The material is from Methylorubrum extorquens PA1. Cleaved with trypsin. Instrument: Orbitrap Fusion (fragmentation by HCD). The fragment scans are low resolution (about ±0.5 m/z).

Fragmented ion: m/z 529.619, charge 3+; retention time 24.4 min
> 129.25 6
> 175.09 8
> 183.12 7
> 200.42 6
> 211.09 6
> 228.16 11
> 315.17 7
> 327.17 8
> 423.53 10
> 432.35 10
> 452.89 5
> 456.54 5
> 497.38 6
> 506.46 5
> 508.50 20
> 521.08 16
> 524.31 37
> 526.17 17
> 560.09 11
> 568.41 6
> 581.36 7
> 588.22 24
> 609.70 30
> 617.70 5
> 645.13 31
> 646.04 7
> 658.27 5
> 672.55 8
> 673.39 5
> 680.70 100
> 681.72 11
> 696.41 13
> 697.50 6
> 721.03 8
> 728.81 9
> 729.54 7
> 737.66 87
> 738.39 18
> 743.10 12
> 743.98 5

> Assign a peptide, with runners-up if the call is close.
LNAAVREHGLTYSR
Confidence: 99%

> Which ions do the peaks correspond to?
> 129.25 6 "unknown"
> 175.09 8 "y1"
> 183.12 7 "unknown"
> 200.42 6 "unknown"
> 211.09 6 "b2-NH3"
> 228.16 11 "b2"
> 315.17 7 "unknown"
> 327.17 8 "unknown"
> 423.53 10 "unknown"
> 432.35 10 "unknown"
> 452.89 5 "unknown"
> 456.54 5 "unknown"
> 497.38 6 "unknown"
> 506.46 5 "unknown"
> 508.50 20 "unknown"
> 521.08 16 "unknown"
> 524.31 37 "unknown"
> 526.17 17 "y4"
> 560.09 11 "y9++"
> 568.41 6 "unknown"
> 581.36 7 "unknown"
> 588.22 24 "unknown"
> 609.70 30 "y10++"
> 617.70 5 "unknown"
> 645.13 31 "y11++"
> 646.04 7 "unknown"
> 658.27 5 "unknown"
> 672.55 8 "unknown"
> 673.39 5 "unknown"
> 680.70 100 "y12++"
> 681.72 11 "unknown"
> 696.41 13 "y6"
> 697.50 6 "y6 isotope"
> 721.03 8 "unknown"
> 728.81 9 "unknown"
> 729.54 7 "unknown"
> 737.66 87 "y13++"
> 738.39 18 "unknown"
> 743.10 12 "unknown"
> 743.98 5 "unknown"

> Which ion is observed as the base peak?
Ion y12++ is the peak at m/z 680.70: the last 12 residues (AAVREHGLTYSR), charge 2+.

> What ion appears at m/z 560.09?
That's y9++ at m/z 560.09, in other words the last 9 residues (REHGLTYSR), charge 2+.

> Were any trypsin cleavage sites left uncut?
After R6; 1 in total.